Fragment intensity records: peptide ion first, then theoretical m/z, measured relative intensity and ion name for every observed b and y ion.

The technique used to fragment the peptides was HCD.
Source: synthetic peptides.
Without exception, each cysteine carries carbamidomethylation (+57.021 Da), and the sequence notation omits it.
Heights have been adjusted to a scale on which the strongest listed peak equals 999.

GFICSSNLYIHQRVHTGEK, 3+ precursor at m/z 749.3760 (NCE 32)
147.113, 92 y1
205.097, 277 b2
333.177, 92 y3
434.225, 108 y4
546.289, 92 y9++
571.283, 108 y5
684.363, 138 y11++
797.926, 184 y13++
841.442, 307 y14++
884.958, 599 y15++
954.512, 108 y8
964.973, 999 y16++
1021.515, 307 y17++
1091.570, 230 y9
1204.655, 138 y10
1367.718, 108 y11

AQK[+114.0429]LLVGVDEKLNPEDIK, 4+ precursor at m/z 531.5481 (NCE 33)
147.113, 240 y1
200.103, 130 b2
221.624, 20 b3++
260.197, 519 y2
278.166, 30 b4++
301.163, 20 y5++
334.708, 30 b5++
375.224, 100 y3
442.241, 130 b3
478.774, 80 y8++
504.266, 30 y4
543.295, 140 y9++
555.325, 290 b4
584.322, 20 b10++
600.809, 440 y10++
601.319, 669 y5
642.030, 30 y16+++
650.343, 160 y11++
668.409, 490 b5
678.854, 999 y12++
715.362, 240 y6
728.388, 330 y13++
767.477, 40 b6
784.930, 40 y14++
824.499, 50 b7
828.446, 310 y7
956.541, 100 y8
1085.584, 40 y9
1200.611, 80 y10

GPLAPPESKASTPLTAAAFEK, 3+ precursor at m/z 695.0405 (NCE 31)
147.113, 40 y1
155.081, 400 b2
268.166, 410 b3
276.155, 40 y2
339.203, 240 b4
423.224, 70 y3
436.255, 30 b5
474.263, 60 y9++
474.761, 30 b10++
494.261, 80 y4
565.298, 50 y5
617.327, 30 b13++
636.335, 50 y6
662.351, 30 b7
711.385, 50 y14++
737.383, 110 y7
775.907, 10 y15++
795.430, 170 b17++
824.433, 130 y16++
850.467, 30 y8
872.959, 999 y17++
908.478, 100 y18++
947.520, 160 y9
948.515, 80 b10
965.020, 20 y19++
1048.567, 30 y10
1135.599, 40 y11
1136.595, 50 b12
1206.636, 50 y12
1421.763, 20 y14

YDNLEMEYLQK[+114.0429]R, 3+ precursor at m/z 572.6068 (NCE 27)
175.119, 160 y1
279.098, 260 b2
329.703, 160 y4++
393.140, 140 b3
411.235, 110 y5++
417.257, 300 y2
475.756, 40 y6++
506.225, 80 b4
541.277, 110 y7++
545.315, 999 y3
605.798, 100 y8++
635.267, 190 b5
658.399, 649 y4
662.340, 180 y9++
719.361, 180 y10++
766.308, 130 b6
776.875, 220 y11++
821.463, 509 y5
895.350, 230 b7
950.505, 250 y6
1058.414, 150 b8
1081.546, 160 y7
1210.589, 100 y8

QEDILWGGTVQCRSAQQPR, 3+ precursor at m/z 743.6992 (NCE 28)
175.119, 40 y1
258.108, 50 b2
373.135, 90 b3
486.219, 60 b4
565.778, 20 y9++
599.304, 30 b5
615.312, 50 y10++
665.836, 30 y11++
686.358, 20 y6
694.347, 120 y12++
722.857, 939 y13++
785.383, 20 b6
815.897, 999 y14++
872.439, 619 y15++
928.981, 90 y16++
986.495, 240 y17++
1051.016, 40 y18++